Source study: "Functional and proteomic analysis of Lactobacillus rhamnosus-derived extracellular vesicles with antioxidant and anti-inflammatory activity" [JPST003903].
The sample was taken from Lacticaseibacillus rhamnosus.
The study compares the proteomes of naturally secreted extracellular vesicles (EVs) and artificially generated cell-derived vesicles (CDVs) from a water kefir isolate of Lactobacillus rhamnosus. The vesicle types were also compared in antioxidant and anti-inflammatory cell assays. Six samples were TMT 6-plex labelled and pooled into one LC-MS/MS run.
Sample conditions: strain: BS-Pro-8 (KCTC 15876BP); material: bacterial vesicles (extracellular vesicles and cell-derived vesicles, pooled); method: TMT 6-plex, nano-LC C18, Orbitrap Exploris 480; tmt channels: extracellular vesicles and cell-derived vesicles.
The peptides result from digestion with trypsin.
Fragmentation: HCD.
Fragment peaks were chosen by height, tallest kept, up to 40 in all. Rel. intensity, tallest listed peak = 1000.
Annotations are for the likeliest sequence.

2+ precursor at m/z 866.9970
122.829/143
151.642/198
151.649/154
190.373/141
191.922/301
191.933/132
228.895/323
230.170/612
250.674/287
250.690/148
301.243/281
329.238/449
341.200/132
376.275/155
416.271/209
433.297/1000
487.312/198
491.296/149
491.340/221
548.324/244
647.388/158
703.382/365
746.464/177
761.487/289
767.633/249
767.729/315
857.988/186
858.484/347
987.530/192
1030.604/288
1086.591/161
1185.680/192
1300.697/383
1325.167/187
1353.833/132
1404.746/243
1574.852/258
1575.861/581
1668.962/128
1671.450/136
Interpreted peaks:
ion	m/z
y1	376.275
y2	433.297
y3	548.324
y4	647.388
y5	746.464
y8	1030.604
y12	1404.746
b1	329.238
b2	416.271
b3	487.312
b5	703.382
b8	987.530
b9	1086.591
b10	1185.680
b11	1300.697
a1	301.243
precursor-H2O++	857.988
precursor-NH3++	858.484
whole tag	230.170
Candidates, best first:
1. (tmt)-VSATDNGIVVDGK(tmt)	confident
Modifications: a TMT 6/10/11-plex tag on the N-terminus and a TMT 6/10/11-plex tag on K13
Calculated monoisotopic mass: 1731.9773 Da
Intensity explained: 56%
Cleavages seen: 9 of 12
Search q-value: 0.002
Source protein: Glyceraldehyde-3-phosphate dehydrogenase (gap, A0A0E3CRJ7)
Location: 62-74
Taxon: Lacticaseibacillus rhamnosus